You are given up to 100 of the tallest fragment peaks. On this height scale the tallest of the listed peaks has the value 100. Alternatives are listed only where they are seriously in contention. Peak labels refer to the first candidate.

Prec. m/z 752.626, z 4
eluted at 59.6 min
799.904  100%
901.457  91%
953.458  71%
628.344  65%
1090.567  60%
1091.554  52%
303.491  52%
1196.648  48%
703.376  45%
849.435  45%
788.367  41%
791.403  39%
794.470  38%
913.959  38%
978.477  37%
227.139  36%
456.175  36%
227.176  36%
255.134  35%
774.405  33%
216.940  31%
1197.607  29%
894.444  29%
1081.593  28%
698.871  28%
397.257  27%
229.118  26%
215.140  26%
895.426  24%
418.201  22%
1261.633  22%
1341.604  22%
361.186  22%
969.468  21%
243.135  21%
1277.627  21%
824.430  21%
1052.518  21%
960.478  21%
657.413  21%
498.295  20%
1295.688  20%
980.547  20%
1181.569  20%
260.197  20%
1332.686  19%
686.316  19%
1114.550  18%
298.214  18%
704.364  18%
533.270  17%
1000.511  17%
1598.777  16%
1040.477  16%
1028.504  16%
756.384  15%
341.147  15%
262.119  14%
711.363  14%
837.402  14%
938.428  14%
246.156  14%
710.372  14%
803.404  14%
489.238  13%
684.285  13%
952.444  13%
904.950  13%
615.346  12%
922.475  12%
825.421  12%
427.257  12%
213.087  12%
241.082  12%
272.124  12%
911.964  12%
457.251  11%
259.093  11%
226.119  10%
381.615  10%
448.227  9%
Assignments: [(227.18, "b2"), (260.20, "y2"), (272.12, "AEA internal"), (298.21, "b3"), (341.15, "APDG internal"), (397.26, "y3"), (427.26, "b4"), (456.18, "PDGGQ(deam) internal"), (498.30, "b5"), (657.41, "y5"), (698.87, "y11++"), (710.37, "b7"), (756.38, "y12++"), (794.47, "y6"), (799.90, "y13++"), (837.40, "y22+++"), (849.44, "y14++"), (904.95, "y15-H2O++"), (913.96, "y15++"), (953.46, "b10"), (969.47, "y16-H2O++"), (978.48, "y16++"), (980.55, "y7"), (1052.52, "b11"), (1081.59, "y8"), (1181.57, "b12"), (1295.69, "y10"), (1598.78, "y13")]
Top hit: ILAEAPDGGQ(deam)VEEVSDTVDTWHFIHLK (0.80); or ILAEAPDGGQVEEVSDTVDTWHFIHLK via the M+1 peak (0.15)
Precursor neutral mass: 3006.475 Da

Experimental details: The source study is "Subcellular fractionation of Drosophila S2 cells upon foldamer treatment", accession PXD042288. Biological source: Drosophila melanogaster. Sample details: material: cultured cells; medium: Schneider's Drosophila medium; time: 48 h. Proteins were cut into peptides with trypsin. Recorded with HCD fragmentation (instrument: Q Exactive HF).